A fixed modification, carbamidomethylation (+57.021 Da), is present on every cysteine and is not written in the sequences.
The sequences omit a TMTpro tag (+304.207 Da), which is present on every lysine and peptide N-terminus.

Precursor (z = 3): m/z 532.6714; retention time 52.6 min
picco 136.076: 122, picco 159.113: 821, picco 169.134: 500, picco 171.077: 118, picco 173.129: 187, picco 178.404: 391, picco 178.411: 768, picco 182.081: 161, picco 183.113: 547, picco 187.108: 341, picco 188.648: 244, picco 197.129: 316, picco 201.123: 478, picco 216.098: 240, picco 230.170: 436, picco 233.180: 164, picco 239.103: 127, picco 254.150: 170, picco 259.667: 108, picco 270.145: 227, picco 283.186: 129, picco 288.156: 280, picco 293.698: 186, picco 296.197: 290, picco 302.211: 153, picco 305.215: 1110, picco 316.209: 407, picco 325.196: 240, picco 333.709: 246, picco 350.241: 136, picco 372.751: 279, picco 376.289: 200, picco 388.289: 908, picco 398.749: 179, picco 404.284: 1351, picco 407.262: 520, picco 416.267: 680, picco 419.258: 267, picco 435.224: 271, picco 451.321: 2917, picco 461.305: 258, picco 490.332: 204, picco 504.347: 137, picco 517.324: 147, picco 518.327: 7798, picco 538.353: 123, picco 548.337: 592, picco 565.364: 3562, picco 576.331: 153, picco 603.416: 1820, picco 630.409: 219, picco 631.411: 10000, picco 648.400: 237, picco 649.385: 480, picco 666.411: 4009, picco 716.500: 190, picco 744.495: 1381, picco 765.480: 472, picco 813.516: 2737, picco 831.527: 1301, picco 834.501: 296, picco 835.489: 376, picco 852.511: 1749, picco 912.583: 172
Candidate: VNIISVTNK
Chance of being right: 99%
Theoretical neutral mass: 1594.9903 Da
Precursor error: +1.3 ppm
From protein: Eukaryotic translation initiation factor 2A (EIF2A, Q9BY44)
Residues: 59-67
Protein's organism: Homo sapiens
Neutral mass: 1594.992 Da
Explained peaks: 631.411 is b3; 518.327 is b2; 666.411 is y3; 565.364 is y2; 451.321 is y1; 813.516 is b5-H2O; 603.416 is a3; 852.511 is y5; 744.495 is b4; 404.284 is b1; 831.527 is b5; 305.215 is intact tag; 159.113 is int(SV-CO); 548.337 is y2-NH3; 183.113 is int(IS-H2O); 649.385 is y3-NH3; 201.123 is int(IS); 765.480 is y4; 835.489 is y5-NH3; 187.108 is int(SV); 834.501 is y5-H2O; 288.156 is int(SVT); 333.709 is y3 2+; 216.098 is int(TN); 325.196 is y3-NH3 2+; 648.400 is y3-H2O; 270.145 is int(SVT-H2O); 490.332 is a2; 376.289 is a1; 716.500 is a4; 173.129 is int(IS-CO); 912.583 is b6-H2O; 283.186 is y2 2+

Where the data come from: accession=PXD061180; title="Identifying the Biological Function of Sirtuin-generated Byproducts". Sample organism: Homo sapiens. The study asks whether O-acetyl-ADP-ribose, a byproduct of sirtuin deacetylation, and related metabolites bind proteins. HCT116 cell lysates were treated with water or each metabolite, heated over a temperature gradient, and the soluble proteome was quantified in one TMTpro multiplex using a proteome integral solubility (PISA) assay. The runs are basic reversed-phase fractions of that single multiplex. Experimental condition: strain: HCT116; material: cell lysate; extract: soluble fraction after 48-58 °C heat gradient; multiplexed treatments: water control, O-acetyl-ADP-ribose, ADP-ribose, nicotinamide, NAD, AMP (1 mM each). The protease here was trypsin. Instrument: Orbitrap Fusion Lumos (fragmentation by HCD).